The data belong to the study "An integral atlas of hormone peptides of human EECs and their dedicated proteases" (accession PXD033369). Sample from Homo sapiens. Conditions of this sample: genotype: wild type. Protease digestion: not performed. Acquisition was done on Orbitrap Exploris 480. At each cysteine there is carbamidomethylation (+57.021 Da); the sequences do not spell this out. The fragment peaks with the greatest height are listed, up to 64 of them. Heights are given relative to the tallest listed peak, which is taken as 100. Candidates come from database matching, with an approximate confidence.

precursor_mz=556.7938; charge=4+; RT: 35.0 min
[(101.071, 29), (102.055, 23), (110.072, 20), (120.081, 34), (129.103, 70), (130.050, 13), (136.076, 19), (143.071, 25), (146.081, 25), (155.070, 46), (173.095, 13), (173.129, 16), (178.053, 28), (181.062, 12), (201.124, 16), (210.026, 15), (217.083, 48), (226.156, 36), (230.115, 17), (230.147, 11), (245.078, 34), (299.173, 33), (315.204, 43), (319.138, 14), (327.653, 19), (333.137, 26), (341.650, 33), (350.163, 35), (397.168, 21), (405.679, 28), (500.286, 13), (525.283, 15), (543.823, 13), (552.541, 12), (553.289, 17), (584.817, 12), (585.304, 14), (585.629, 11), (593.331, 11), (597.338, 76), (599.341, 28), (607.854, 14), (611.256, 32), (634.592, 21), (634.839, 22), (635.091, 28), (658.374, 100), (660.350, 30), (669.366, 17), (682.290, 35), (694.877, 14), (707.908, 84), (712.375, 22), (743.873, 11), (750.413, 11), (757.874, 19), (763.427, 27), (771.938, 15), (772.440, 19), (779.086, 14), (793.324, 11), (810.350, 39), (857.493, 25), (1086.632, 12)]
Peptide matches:
1. SQHSGNAQVTQTKFLPNAPKA | 0.99
Formula: C96H154N30O31
Monoisotopic mass: 2223.1396 Da
Precursor error: +2.9 ppm
Source protein: ATP-dependent RNA helicase DDX1 (DDX1, Q92499)
Protein's organism: Homo sapiens
Precursor neutral mass: 2223.146 Da
Order taken from the database: S1-N6, T12-K13, N17-A18, P19-K20
Matched peaks: y3 at 315.204 | y5 at 500.286 | y6 at 597.338 | y6²⁺ at 299.173 | y8 at 857.493 | y10 at 1086.632 | y10²⁺ at 543.823 | y11²⁺ at 607.854 | y12²⁺ at 658.374 | y13²⁺ at 707.908 | y14²⁺ at 771.938 | b6 at 611.256 | b7 at 682.290 | b7²⁺ at 341.650 | b8 at 810.350 | b8²⁺ at 405.679 | b14²⁺ at 757.874 | b20³⁺ at 712.375 | y2-NH3 at 201.124 | y11-NH3²⁺ at 599.341 | y14-NH3²⁺ at 763.427 | b7-NH3²⁺ at 333.137 | b8-NH3 at 793.324 | b8-NH3²⁺ at 397.168 | p-NH3⁴⁺ at 552.541 | internal PK at 226.156 | internal TQ at 230.115 | Imm-Q at 101.071 | Imm-H at 110.072 | Imm-F at 120.081 | y14²⁺ iso1 at 772.440